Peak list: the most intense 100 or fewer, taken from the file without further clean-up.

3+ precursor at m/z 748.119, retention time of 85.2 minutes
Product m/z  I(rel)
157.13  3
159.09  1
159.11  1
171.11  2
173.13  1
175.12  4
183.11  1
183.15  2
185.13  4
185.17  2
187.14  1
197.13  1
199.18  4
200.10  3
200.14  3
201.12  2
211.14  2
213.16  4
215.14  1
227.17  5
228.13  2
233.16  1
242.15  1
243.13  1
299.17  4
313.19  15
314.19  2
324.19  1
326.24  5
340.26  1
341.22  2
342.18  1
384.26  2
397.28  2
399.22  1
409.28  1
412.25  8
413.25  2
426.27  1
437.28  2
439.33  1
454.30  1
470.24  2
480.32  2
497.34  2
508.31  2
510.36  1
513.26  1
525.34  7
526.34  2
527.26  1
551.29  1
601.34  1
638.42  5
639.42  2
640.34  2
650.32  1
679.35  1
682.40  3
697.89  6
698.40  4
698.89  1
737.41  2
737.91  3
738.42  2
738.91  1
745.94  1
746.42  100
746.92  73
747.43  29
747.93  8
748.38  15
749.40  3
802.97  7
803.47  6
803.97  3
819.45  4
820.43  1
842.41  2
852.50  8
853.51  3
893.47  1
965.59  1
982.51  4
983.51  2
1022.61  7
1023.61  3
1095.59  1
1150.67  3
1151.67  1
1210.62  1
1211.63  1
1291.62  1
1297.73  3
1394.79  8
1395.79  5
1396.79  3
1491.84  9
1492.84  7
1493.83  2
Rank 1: IAQVLILPPFQGIGLGSHLLR - confident, 99%
Chemical formula: C106H176N28O25
Calculated monoisotopic mass: 2241.3361 Da
Share of listed intensity explained: 84%
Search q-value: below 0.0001
Source protein: Histone acetyltransferase type B catalytic subunit (A0A7M7QH56)
Residues: 225-245
Organism: Nasonia vitripennis
Neutral mass: 2241.335 Da
Peaks accounted for: 175.12 is y1 +R, 682.40 is y6, 852.50 is y8 +GL, 965.59 is y9 +I, 1022.61 is y10 +G, 1150.67 is y11 +Q, 1297.73 is y12 +F, 1394.79 is y13 +P, 697.89 is y13++, 1491.84 is y14 +P, 746.42 is y14++, 802.97 is y15++ +L, 185.13 is b2 +IA, 313.19 is b3 +Q, 412.25 is b4 +V, 525.34 is b5 +L, 638.42 is b6 +I, 384.26 is y3-NH3, 737.41 is y14-H2O++, 737.91 is y14-NH3++, 508.31 is b5-NH3, 157.13 is a2, 497.34 is a5, 183.15 is int LP-CO, 185.17 is int VL-CO, 199.18 is int LI-CO, 200.10 is int AQ, 200.14 is int QV-CO, 211.14 is int LP, 213.16 is int VL, 227.17 is int LI, 228.13 is int QV, 299.17 is int AQV, 326.24 is int VLI, 340.26 is int LIL, 341.22 is int QVL, 342.18 is int PPF, 439.33 is int VLIL, 454.30 is int QVLI, 470.24 is int PPFQ, 527.26 is int PPFQG, 640.34 is int PPFQGI, 314.19 is b3 isotope, 526.34 is b5 isotope, 639.42 is b6 isotope, 698.40 is y13++ isotope, 738.42 is y14-NH3++ isotope, 746.92 is y14++ isotope, 747.43 is y14++ 2nd isotope, 747.93 is y14++ 3rd isotope, 803.47 is y15++ isotope, 803.97 is y15++ 2nd isotope, 853.51 is y8 isotope, 1023.61 is y10 isotope, 1395.79 is y13 isotope, 1396.79 is y13 2nd isotope, 1492.84 is y14 isotope
Probably co-isolated: VALDLYAFLQQGR (2+, m/z 747.41): 171.11 is b2, 399.22 is b4, 601.34 is y5, 982.51 is y8, 1095.59 is y9, 1210.62 is y10

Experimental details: This sample is of Nasonia vitripennis origin. The proteins were cleaved with trypsin. The instrument in this experiment was Q Exactive HF.